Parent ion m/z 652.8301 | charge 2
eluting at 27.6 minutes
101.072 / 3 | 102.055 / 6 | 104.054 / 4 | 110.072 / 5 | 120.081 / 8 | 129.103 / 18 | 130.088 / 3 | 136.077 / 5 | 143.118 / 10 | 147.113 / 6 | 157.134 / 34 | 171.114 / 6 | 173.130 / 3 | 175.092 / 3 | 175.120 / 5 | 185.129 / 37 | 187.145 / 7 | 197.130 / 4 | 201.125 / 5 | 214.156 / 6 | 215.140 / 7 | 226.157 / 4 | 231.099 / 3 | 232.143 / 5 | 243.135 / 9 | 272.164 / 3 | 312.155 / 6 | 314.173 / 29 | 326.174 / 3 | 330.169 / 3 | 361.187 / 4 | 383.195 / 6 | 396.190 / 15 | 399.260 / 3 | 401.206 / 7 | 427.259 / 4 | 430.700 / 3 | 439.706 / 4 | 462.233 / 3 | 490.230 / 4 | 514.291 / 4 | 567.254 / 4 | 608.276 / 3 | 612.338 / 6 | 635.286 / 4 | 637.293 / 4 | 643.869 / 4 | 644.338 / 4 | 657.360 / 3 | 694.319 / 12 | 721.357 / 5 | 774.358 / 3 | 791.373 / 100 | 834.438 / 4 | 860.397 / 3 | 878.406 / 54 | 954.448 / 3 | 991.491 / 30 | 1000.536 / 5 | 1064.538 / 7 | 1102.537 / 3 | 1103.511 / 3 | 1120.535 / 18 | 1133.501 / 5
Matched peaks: 102.055 [Imm-E], 120.081 [Imm-F], 157.134 [a2], 173.130 [LS-28 internal], 175.120 [y1], 185.129 [b2], 201.125 [LS internal], 215.140 [LE-28 internal], 232.143 [y2], 243.135 [LE internal], 312.155 [ELS-18 internal], 314.173 [b3], 330.169 [ELS internal], 361.187 [y3], 396.190 [y7^2], 399.260 [a4], 427.259 [b4], 430.700 [y8-18^2], 439.706 [y8^2], 490.230 [y4], 514.291 [b5], 637.293 [y5], 694.319 [y6], 791.373 [y7], 860.397 [y8-18], 878.406 [y8], 991.491 [y9], 1103.511 [y10-17], 1120.535 [y10]
Possible sequences:
#1 ALELSPGFEEGR | 99%
Modified residues: none | Molecular formula: C57H89N15O20 | Theoretical neutral mass: 1303.6408 Da | Precursor mass error: +3.7 ppm | Bonds covered: 10 of 11 | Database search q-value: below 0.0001 | Source protein: Response regulator (C3Y92_13530, A0A4P6HS63) | Location: 317-328

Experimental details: The sample: material: cells; genotype: wild type; treatment: electron donor: methanol; dose: 20 mM; medium: sulfate basal medium with cobalt and vitamin B12; time: mid-exponential phase. Protease: trypsin. Run on Orbitrap Exploris 480, fragmented with HCD.